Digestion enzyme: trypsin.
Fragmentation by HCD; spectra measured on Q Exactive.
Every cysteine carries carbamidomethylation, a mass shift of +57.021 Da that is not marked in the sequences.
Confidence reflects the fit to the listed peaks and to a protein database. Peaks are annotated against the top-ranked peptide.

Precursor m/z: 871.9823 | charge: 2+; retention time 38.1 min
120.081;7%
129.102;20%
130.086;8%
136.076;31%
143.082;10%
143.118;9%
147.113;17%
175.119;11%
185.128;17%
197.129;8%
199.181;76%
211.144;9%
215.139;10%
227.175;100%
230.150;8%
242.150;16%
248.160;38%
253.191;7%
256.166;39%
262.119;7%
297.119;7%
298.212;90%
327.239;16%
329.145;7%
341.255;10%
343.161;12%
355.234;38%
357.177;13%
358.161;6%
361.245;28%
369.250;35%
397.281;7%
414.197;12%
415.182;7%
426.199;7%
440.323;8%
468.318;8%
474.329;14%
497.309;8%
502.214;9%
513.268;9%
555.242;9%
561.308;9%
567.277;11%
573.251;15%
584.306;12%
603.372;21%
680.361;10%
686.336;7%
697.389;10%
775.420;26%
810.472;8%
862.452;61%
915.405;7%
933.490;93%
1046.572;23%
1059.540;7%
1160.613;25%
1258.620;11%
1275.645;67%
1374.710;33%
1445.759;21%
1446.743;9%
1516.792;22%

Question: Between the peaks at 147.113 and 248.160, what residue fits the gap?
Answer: The residue mass of threonine (T) is 101.048, which matches the gap of 101.047.

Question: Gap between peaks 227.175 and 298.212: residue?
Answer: The interval measures 71.037 and matches alanine (A), residue mass 71.037.

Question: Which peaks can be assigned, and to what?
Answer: 147.113: y(1), 248.160: y(2), 361.245: y(3), 474.329: y(4), 603.372: y(5), 775.420: y(7), 862.452: y(8), 933.490: y(9), 1046.572: y(10), 1160.613: y(11), 1275.645: y(12), 1374.710: y(13), 1445.759: y(14), 1516.792: y(15), 227.175: b(2), 298.212: b(3), 369.250: b(4), 468.318: b(5), 697.389: b(7), 810.472: b(8), 129.102: y(1)-H2O, 130.086: y(1)-NH3, 230.150: y(2)-H2O, 1258.620: y(12)-NH3, 680.361: b(7)-NH3, 199.181: a(2), 341.255: a(4), 440.323: a(5), 143.082: internal AA, 185.128: internal LA, 197.129: internal IT-H2O, 215.139: internal IT, 242.150: internal AAV, 256.166: internal LAA, 329.145: internal VDN, 343.161: internal DNL, 355.234: internal LAAV, 357.177: internal AAVD, 358.161: internal DEL, 414.197: internal DNLA, 415.182: internal GDEL

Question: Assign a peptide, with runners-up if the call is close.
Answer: ILAAVDNLASGDELITK 99%

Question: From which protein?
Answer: Metal dependent phosphohydrolase (COPRO5265_1223, B5Y9T2, Coprothermobacter proteolyticus), residues 129 to 145.

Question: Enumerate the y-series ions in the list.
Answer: y1, y2, y3, y4, y5, y7, y8, y9, y10, y11, y12, y13, y14 and y15.

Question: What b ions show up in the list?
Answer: b2, b3, b4, b5, b7 and b8.

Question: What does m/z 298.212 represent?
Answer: At m/z 298.212 the ion is b(3), which denotes the first 3 residues (ILA), charge 1+.